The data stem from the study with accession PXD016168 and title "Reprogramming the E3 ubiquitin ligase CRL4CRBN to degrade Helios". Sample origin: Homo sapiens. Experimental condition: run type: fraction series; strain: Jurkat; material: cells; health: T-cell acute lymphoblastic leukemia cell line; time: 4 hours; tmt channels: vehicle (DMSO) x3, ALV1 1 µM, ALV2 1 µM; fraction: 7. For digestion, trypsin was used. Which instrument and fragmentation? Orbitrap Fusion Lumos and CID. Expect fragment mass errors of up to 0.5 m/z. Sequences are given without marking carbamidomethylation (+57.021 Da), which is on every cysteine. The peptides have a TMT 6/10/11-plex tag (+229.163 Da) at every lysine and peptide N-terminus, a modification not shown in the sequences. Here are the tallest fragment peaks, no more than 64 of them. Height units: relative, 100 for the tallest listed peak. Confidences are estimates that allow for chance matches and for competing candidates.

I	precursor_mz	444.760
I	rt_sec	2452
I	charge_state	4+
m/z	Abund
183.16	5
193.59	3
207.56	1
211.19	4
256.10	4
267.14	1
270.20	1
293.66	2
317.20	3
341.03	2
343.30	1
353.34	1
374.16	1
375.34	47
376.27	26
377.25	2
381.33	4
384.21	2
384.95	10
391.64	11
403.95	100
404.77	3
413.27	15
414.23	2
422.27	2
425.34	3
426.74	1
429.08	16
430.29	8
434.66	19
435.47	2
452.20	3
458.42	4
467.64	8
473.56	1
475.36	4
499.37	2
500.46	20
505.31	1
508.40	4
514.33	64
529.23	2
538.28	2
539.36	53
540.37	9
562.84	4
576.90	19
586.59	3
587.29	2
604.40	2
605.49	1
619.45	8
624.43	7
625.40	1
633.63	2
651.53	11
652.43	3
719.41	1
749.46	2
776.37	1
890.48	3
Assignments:
ion	m/z
b7(2+)	514.33
y2	539.36
y4(2+)	375.34
y7(2+)	576.90
b9(3+)	413.27
y7(3+)	384.95
y2 13C	540.37
b9(2+)	619.45
b4	624.43
b5(2+)	381.33
y6(2+)	508.40
b8(2+)	562.84
b6	890.48
b1	317.20
y8(2+)	633.63
y6-H2O(2+)	499.37
b4 13C	625.40
Candidate: SPPLHEHPLYK, secure
Bonds covered: 8 of 10
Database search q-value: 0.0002
From protein: Large ribosomal subunit protein mL37 (MRPL37, Q9BZE1)
Organism: Homo sapiens